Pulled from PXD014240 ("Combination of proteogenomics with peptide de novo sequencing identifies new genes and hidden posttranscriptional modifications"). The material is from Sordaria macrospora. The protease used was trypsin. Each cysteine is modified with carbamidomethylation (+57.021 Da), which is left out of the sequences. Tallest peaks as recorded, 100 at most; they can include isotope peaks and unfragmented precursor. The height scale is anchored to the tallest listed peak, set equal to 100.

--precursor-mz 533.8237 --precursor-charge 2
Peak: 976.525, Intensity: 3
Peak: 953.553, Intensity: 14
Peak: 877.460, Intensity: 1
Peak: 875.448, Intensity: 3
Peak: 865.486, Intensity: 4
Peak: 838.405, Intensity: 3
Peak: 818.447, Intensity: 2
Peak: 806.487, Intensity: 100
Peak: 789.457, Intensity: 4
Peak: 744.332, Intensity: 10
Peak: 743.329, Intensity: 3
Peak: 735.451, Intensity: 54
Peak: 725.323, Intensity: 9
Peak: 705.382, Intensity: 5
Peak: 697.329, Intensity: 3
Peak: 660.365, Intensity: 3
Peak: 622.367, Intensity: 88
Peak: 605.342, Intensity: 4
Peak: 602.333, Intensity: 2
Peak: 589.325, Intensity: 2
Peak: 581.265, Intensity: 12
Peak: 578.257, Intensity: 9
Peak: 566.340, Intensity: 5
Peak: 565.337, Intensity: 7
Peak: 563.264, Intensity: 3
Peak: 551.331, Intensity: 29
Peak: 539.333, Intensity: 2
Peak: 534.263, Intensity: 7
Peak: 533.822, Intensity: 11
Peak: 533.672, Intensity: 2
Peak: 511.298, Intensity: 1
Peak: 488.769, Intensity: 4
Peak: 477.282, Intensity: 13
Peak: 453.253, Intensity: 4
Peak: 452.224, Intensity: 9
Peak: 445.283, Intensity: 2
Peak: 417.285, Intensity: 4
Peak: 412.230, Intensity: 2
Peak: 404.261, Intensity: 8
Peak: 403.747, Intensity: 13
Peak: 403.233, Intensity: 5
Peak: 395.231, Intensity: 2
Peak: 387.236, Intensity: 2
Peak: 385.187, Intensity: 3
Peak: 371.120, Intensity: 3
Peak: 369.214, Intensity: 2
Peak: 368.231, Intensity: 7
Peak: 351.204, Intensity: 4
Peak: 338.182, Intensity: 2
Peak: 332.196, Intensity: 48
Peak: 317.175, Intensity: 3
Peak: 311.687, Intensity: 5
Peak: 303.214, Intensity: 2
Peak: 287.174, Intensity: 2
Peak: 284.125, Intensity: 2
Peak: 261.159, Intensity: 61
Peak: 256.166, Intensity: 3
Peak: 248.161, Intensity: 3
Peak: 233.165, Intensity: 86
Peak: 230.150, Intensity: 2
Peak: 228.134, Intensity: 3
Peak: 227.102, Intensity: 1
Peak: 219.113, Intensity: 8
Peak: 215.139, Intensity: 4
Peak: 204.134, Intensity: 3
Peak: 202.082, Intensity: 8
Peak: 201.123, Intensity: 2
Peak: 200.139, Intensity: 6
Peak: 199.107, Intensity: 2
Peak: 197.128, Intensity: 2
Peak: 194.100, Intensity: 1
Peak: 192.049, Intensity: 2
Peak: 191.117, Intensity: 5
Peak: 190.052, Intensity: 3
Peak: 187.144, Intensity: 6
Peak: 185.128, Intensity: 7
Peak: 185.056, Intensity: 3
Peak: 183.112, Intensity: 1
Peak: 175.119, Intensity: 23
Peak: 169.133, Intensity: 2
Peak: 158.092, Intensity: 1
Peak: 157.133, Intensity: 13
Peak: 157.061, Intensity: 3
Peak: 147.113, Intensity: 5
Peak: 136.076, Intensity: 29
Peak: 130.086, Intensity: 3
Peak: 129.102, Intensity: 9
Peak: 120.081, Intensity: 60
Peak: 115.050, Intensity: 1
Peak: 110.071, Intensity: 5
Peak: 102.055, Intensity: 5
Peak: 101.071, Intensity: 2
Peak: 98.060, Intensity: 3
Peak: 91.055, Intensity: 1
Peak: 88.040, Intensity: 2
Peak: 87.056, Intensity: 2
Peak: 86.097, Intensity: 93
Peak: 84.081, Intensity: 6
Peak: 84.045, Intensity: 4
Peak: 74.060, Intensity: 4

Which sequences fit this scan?
1. LFAIAFTKR, probability 0.99

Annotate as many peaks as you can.
imm. T (74.060); imm. K-NH3 (84.081); imm. L/I (86.097); imm. F (120.081); AI-CO internal (157.133); y1-NH3 (158.092); y1 (175.119); AI internal (185.128); FA-CO internal (191.117); FA internal (219.113); TK internal (230.150); a2 (233.165); AIA internal (256.166); b2 (261.159); y2 (303.214); y5++ (311.687); b3 (332.196); y6++ (368.231); y3-NH3 (387.236); y7-NH3++ (395.231); FAIA internal (403.233); y7++ (403.747); y3 (404.261); a4 (417.285); b4 (445.283); y8++ (477.282); parent++ (533.822); y4 (551.331); y5-NH3 (605.342); y5 (622.367); y6 (735.451); y7-NH3 (789.457); y7 (806.487); y8 (953.553)

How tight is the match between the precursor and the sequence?
The mass error is -0.6 ppm, as the calculated m/z is 533.8240.